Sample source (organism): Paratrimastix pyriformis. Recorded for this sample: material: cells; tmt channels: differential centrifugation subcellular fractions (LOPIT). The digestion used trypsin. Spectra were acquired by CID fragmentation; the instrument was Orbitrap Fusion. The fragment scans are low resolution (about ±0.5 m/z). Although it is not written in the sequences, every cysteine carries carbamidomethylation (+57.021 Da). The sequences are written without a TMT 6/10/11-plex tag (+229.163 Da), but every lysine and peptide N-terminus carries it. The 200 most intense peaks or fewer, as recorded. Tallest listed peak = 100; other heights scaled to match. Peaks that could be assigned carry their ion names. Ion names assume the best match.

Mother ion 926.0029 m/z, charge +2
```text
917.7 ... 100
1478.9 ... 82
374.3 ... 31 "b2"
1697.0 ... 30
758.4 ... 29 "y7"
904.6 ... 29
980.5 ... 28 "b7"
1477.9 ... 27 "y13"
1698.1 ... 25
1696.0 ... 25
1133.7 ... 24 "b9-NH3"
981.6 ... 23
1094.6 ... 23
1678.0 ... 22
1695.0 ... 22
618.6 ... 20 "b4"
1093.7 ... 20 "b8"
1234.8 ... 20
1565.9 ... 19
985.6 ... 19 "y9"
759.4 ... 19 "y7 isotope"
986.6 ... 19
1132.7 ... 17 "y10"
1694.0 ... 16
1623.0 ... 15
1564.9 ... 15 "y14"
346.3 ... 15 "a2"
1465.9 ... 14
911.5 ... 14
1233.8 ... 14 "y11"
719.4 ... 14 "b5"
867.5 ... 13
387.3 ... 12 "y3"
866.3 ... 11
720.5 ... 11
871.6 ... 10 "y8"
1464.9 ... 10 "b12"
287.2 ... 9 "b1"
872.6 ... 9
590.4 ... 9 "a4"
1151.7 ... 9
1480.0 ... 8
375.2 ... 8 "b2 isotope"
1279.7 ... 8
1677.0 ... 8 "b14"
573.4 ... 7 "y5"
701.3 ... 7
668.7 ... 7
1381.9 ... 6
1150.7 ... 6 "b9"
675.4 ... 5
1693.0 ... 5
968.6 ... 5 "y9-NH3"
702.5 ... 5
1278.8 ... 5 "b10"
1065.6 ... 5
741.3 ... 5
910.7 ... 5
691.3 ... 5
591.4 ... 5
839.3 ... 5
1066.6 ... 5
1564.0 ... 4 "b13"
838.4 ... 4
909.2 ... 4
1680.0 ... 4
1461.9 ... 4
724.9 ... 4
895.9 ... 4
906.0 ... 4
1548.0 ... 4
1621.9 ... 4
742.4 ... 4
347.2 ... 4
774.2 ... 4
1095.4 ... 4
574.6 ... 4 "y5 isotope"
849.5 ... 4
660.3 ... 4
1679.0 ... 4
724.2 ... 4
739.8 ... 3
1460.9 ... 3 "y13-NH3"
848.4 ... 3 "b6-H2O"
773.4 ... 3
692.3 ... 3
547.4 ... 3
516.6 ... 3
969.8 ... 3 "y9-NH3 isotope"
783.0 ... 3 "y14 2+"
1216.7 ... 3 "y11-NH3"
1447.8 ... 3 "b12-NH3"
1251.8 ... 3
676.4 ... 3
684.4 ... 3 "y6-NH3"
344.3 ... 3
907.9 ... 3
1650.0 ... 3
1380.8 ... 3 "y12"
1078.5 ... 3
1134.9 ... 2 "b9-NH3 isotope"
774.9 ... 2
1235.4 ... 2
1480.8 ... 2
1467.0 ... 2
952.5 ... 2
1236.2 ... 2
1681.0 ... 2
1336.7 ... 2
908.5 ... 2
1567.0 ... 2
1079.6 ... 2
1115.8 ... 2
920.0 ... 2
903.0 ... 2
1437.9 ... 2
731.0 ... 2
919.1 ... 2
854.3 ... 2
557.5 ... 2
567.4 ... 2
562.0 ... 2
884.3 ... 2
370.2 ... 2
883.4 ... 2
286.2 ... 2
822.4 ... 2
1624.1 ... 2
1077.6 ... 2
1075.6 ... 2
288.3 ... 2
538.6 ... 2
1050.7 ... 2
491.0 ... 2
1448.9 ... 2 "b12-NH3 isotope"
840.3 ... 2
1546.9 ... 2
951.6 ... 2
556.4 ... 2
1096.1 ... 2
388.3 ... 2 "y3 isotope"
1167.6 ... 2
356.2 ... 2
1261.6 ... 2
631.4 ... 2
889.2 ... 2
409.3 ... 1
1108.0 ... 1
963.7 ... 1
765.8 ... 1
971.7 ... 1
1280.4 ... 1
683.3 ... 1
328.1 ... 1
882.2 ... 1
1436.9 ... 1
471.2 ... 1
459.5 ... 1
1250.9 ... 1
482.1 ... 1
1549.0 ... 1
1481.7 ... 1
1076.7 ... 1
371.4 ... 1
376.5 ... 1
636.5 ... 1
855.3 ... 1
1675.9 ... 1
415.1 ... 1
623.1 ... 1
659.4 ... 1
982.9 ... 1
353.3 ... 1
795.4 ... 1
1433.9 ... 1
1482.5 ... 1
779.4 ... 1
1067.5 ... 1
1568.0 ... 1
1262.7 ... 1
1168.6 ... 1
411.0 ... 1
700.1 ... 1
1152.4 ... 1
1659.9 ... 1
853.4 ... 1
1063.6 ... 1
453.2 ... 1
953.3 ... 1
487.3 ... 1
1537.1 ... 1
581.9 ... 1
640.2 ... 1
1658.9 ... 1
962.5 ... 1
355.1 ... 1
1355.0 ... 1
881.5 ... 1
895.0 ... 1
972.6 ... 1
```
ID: GSPFTFNIGQGEVIR, 99%
Elemental formula: C81[13C]4H132N21[15N]O24
Calculated mass: 1849.9889 Da
Precursor mass error: +1.2 ppm
Share of listed intensity explained: 32%
Bonds covered: 13 of 14
Protein match: peptidylprolyl isomerase (PAPYR_9956, A0ABQ8UB83)
Residues: 43-57
Measured neutral mass: 1849.991 Da